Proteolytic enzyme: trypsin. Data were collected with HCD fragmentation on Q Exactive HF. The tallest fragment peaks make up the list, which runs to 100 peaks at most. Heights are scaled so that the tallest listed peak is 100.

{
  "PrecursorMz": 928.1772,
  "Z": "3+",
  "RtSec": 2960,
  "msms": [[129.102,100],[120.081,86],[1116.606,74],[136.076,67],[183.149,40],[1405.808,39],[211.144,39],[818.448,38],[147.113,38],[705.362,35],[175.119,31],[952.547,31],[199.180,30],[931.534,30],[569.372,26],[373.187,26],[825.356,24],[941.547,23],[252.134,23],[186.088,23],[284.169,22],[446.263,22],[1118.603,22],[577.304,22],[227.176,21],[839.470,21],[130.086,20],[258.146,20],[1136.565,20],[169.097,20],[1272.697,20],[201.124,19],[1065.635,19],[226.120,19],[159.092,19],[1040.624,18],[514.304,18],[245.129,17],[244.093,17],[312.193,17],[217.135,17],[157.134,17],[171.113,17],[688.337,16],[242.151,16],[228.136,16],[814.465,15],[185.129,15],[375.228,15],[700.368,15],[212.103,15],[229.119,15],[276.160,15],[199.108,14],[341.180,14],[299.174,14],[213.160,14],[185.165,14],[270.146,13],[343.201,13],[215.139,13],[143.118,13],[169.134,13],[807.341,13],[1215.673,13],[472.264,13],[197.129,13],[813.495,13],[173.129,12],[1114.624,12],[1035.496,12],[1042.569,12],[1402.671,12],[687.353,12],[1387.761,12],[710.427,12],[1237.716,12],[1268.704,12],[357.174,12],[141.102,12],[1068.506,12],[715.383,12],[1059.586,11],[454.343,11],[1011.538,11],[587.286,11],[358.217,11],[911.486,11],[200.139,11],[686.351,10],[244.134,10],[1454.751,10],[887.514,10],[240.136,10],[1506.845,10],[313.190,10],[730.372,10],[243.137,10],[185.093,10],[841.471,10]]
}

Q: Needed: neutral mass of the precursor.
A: 2781.510 Da [(m/z − 1.00728) × 3].

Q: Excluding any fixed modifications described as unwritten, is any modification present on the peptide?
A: No modifications to list.

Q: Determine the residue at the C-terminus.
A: Lysine, symbol K.

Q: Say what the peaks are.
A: 129.102 y1-18, 120.081 Imm-F, 1116.606 y10, 818.448 y7, 147.113 y1, 705.362 y6, 199.180 a2, 931.534 y8, 569.372 b5, 373.187 int PFQ, 941.547 b8, 446.263 y4, 577.304 y5, 227.176 b2, 130.086 y1-17, 258.146 y2-18, 1272.697 y12, 1040.624 b9, 688.337 y6-17, 375.228 y3, 700.368 int PFQVLD, 276.160 y2, 299.174 int GQL, 343.201 int KVD, 169.134 b3-18^2, 1215.673 y11, 813.495 b7, 1042.569 y9-17, 687.353 y6-18, 1268.704 b11, 1059.586 y9, 454.343 b4

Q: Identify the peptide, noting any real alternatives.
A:
  ILKVDPFQVLDQNGVGQLIQMAVEK (firm)

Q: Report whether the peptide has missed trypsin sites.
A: No cut occurred after K3, so the count is 1.